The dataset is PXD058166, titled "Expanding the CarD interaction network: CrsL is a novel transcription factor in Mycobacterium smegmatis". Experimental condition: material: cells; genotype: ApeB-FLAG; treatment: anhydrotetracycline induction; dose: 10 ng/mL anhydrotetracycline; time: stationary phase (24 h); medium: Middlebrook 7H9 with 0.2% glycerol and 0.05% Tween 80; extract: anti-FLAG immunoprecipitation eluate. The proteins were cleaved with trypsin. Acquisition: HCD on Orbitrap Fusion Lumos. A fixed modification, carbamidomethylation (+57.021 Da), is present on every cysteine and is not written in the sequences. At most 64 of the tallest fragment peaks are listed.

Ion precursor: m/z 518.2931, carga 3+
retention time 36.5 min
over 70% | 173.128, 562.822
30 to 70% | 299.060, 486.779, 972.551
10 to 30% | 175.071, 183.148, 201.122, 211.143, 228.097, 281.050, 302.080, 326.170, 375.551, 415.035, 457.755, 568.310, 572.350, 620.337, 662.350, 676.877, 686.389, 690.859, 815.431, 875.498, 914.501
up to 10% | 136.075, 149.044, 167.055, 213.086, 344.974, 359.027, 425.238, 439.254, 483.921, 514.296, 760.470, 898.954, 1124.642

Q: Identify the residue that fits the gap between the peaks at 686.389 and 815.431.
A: Delta = 129.042; match: glutamate (E) (residue mass 129.043).

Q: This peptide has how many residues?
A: 14 residues in total.

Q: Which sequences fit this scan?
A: SIIDPLVENPAKTR, probability 0.99

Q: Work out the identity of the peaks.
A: 173.128 a2, 562.822 y10++, 201.122 b2, 815.431 y7, 676.877 y12++, 914.501 y8, 620.337 y11++, 457.755 y8++, 211.143 internal PL, 572.350 y5, 183.148 internal PL-CO, 686.389 y6, 326.170 internal IDP, 213.086 internal DP, 439.254 internal IIDP, 514.296 y9++, 425.238 internal DPLV, 1124.642 y10